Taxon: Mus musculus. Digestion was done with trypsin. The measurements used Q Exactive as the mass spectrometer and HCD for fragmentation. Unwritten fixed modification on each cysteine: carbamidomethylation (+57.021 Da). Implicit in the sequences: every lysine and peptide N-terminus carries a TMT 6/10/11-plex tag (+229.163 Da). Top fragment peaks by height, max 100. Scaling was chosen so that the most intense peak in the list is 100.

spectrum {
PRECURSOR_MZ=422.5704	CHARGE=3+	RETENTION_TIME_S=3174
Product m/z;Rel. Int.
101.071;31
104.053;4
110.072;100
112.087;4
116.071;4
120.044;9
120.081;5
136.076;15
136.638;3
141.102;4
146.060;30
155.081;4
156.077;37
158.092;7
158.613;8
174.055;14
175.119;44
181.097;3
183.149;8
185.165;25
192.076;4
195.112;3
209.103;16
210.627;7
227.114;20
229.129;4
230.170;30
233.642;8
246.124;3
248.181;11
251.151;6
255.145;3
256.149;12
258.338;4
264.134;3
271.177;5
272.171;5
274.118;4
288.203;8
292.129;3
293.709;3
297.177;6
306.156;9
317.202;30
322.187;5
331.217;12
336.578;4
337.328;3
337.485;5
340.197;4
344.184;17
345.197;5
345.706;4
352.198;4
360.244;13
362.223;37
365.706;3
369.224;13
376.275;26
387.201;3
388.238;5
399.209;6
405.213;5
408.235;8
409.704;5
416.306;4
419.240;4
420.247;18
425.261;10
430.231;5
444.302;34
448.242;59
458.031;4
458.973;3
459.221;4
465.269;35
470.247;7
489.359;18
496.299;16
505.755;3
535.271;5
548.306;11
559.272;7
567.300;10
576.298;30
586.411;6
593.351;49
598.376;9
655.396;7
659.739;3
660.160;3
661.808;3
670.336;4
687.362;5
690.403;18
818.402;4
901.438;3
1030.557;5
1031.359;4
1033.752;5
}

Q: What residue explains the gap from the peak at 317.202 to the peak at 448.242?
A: The residue mass of methionine (M) is 131.040, which matches the gap of 131.040.

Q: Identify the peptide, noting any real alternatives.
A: SMQPPAHLR (very strong)

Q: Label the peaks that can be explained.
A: 110.072 imm(H); 448.242 b2; 593.351 y5; 175.119 y1; 101.071 imm(Q); 230.170 intact tag; 317.202 b1; 576.298 b3; 690.403 y6; 420.247 a2; 496.299 y4; 548.306 a3; 425.261 y3; 306.156 int(PAH); 288.203 y2; 408.235 y3-NH3; 158.092 y1-NH3; 559.272 b3-NH3; 297.177 y5++; 271.177 y2-NH3; 430.231 b2-H2O; 322.187 int(AHL); 345.706 y6++; 104.053 imm(M); 112.087 imm(R-NH3); 419.240 int(PAHL)